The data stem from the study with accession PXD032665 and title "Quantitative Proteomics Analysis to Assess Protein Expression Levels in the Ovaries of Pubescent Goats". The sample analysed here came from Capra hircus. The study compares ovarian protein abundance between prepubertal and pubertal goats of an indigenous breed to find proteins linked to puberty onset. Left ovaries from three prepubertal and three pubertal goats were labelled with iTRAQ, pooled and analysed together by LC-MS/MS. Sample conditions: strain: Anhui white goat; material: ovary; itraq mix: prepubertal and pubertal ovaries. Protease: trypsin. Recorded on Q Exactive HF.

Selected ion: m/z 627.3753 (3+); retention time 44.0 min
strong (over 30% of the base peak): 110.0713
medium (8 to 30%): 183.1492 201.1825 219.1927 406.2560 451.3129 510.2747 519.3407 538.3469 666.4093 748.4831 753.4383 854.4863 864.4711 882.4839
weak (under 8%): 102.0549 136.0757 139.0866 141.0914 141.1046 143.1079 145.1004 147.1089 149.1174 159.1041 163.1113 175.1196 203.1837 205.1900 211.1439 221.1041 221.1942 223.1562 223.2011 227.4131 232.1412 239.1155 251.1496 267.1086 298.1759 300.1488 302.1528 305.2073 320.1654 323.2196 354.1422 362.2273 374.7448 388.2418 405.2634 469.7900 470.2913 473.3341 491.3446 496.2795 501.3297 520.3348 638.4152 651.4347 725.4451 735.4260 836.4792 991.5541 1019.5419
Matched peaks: 451.3129 is y1 | 538.3469 is y2 | 651.4347 is y3 | 748.4831 is y4 | 374.7448 is y4^2 | 406.2560 is b1 | 519.3407 is b2 | 666.4093 is b3 | 753.4383 is b4 | 882.4839 is b5 | 1019.5419 is b6 | 510.2747 is b6^2 | 520.3348 is y2-H2O | 501.3297 is b2-H2O | 735.4260 is b4-H2O | 864.4711 is b5-H2O | 491.3446 is a2 | 638.4152 is a3 | 725.4451 is a4 | 854.4863 is a5 | 183.1492 is internal LP-CO | 211.1439 is internal LP | 223.1562 is internal HL-CO | 251.1496 is internal HL | 267.1086 is internal EH | 298.1759 is internal PLS | 102.0549 is imm(E) | 110.0713 is imm(H)
Putative IDs:
#1 (+304.21)-TIFSEHLPLSK(+304.21) (confident)
Modified residues: an iTRAQ 8-plex tag on the N-terminus and an iTRAQ 8-plex tag on K11 | Molecular formula: C73[13C]14H142N20[15N]2O23 | Calculated mass: 1879.1029 Da | Mass error: +0.6 ppm | Share of listed intensity explained: 72% | Bond coverage: 10 of 10 | Measured neutral mass: 1879.104 Da